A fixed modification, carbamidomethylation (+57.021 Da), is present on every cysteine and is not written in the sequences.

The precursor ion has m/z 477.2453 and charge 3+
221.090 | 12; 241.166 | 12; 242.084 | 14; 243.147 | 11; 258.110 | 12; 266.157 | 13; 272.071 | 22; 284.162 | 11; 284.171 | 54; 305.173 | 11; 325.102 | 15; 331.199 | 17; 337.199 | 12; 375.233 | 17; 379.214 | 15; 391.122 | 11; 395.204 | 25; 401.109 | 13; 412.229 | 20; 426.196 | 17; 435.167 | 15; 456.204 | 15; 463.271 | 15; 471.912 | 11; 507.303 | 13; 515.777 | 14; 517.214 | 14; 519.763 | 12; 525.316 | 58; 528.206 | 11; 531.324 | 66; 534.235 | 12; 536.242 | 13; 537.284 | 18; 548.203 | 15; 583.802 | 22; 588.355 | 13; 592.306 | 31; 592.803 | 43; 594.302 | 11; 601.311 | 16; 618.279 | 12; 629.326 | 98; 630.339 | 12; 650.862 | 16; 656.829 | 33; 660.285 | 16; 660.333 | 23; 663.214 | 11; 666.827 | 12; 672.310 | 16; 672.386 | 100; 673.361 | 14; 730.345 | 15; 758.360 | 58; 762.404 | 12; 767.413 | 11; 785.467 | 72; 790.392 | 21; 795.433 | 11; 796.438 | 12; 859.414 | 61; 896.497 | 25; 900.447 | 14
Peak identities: 672.386: y5, 785.467: y6, 758.360: b6, 525.316: y4, 284.171: y2, 592.803: y9-17(2+), 656.829: y10-18(2+), 395.204: y3-17, 896.497: y7-17, 412.229: y3, 537.284: y8(2+), 601.311: y9(2+), 517.214: b4, 507.303: y4-18
Assignment: VEQCQLFLQHK
Match confidence: 0.99
Competing matches: none found
Elemental formula: C63H100N18O18S | Mass error: -3.0 ppm

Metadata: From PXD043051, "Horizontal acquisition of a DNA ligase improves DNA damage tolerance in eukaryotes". The sample was taken from Adineta vaga. Sample conditions: material: whole animal soluble protein extract. Protease used: trypsin. The spectra were recorded on timsTOF Pro.